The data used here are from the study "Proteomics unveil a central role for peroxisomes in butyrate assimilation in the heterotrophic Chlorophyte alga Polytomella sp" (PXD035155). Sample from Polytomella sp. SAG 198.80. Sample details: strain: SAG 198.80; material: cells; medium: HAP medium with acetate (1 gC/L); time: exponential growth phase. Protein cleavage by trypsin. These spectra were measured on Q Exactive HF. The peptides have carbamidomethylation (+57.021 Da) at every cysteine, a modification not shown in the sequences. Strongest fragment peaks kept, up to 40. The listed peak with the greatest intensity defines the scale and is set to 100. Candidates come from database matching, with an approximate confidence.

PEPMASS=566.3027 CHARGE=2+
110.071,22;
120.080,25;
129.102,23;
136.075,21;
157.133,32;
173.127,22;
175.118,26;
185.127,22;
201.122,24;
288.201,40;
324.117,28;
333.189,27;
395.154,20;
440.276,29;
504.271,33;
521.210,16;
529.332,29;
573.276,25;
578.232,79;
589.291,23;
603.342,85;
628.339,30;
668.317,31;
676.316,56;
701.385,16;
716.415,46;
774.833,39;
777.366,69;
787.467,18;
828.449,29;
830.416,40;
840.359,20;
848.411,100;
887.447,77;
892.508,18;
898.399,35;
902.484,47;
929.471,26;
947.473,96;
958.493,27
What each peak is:
333.19  y2 +WK
676.32  y5 +VDE
777.37  y6 +T
848.41  y7 +A
947.47  y8 +V
185.13  b2 +AI
129.10  y1-H2O
929.47  y8-H2O
157.13  a2
Top hit: AIVATVDEWK, probability 0.90
Calculated monoisotopic mass: 1130.5972 Da; Mass error: -5.6 ppm; Bond coverage: 5 of 9; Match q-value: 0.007; Precursor neutral mass: 1130.591 Da; Residues the ladder does not order: A1-I2, V6-E8, W9-K10